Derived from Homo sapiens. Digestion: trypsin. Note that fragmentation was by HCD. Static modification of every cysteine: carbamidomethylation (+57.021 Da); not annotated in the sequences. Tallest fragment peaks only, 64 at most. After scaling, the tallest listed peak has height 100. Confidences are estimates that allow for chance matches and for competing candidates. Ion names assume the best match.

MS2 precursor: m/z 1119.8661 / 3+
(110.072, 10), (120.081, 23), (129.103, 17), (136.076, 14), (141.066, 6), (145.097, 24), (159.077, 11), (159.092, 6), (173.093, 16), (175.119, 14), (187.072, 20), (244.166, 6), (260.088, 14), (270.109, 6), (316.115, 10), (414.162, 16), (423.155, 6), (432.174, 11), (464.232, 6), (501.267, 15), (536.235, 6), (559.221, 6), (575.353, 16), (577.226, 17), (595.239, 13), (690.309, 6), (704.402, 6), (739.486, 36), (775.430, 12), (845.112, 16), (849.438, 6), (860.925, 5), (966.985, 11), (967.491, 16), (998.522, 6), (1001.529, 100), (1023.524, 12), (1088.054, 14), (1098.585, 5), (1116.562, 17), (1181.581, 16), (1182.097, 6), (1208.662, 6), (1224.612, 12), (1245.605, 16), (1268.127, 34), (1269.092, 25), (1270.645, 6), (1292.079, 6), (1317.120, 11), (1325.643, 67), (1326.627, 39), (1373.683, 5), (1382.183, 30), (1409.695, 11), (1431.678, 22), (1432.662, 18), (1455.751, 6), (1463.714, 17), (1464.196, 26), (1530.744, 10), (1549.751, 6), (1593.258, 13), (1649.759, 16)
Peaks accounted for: 120.08: imm(F); 136.08: imm(Y); 141.07: internal AS-H2O; 145.10: a2; 159.08: internal AS; 159.09: imm(W); 173.09: b2; 175.12: y1; 187.07: internal GE; 260.09: internal SGD; 316.12: internal GEE; 414.16: b5-H2O; 423.16: internal SGDY; 432.17: b5; 501.27: y9^2; 575.35: y5; 577.23: b6-H2O; 595.24: b6; 690.31: b7-H2O; 704.40: y6; 775.43: y7; 966.99: y17^2; 967.49: y17^2 M+1; 1001.53: y9; 1023.52: y18^2; 1088.05: y19^2; 1116.56: y10; 1224.61: y21^2; 1245.61: y11; 1268.13: y22^2; 1292.08: b23^2; 1317.12: y23-NH3^2; 1325.64: y23^2; 1373.68: y24-NH3^2; 1382.18: y24^2; 1431.68: y13; 1463.71: y25^2; 1530.74: y14; 1549.75: y27^2; 1593.26: y28^2
Best hit: TASGDYIDSSWELRVFVGEEDPEAESVTLR
How sure: confident, 99%
PTMs: none; Intensity explained: 69%; Species: Homo sapiens; Order taken from the database: T1-A2, G4-D5, S10-W11, R14-F16, G18-E19, P22-E23, S26-L29